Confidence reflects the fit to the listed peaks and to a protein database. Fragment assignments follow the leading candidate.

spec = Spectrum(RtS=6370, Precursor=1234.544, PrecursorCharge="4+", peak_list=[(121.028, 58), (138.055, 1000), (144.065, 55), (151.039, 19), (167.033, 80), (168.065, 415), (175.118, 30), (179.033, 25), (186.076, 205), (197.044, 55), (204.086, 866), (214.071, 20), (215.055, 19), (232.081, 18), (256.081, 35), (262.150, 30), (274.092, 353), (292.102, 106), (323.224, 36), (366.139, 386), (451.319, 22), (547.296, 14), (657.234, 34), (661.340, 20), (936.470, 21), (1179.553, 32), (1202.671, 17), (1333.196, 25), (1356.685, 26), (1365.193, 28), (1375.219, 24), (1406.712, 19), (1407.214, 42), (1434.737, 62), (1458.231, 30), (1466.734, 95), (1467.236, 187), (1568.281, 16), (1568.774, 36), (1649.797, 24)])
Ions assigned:
m/z 175.118: y1 +R
m/z 262.150: y2 +S
m/z 547.296: y4 +WV
m/z 661.340: y5 +N
m/z 936.470: y7 +QF
m/z 1179.553: y9 +NE
m/z 138.055: ox HexNAc fragment
m/z 144.065: ox HexNAc fragment
m/z 168.065: ox HexNAc-2H2O
m/z 186.076: ox HexNAc-H2O
m/z 204.086: ox HexNAc
m/z 274.092: ox NeuAc-H2O
m/z 292.102: ox NeuAc
m/z 366.139: ox HexHexNAc
m/z 657.234: ox HexHexNAcNeuAc
m/z 1365.193: Y0++
m/z 1466.734: Y1++
m/z 1568.281: Y2++
m/z 1467.236: Y1++ 13C
m/z 1568.774: Y2++ 13C
Candidates, best first:
1. [TMTpro]-M[Oxidation]LN[Glycan:HexNAc4Hex5NeuAc2]TSSLLEQLNEQFNWVSR as its M+1 isotope - strong
Mods: a TMTpro tag on the N-terminus, oxidation on M1 and an N-glycan of composition HexNAc4Hex5NeuAc2 on N3 | Explained intensity: 86% | Protein: Clusterin (CLU, P10909) | Residues: 352-371 | Protein's organism: Homo sapiens

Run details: The sample was taken from Homo sapiens. The digest was prepared with trypsin. Spectra were recorded on Orbitrap Exploris 480 using HCD fragmentation.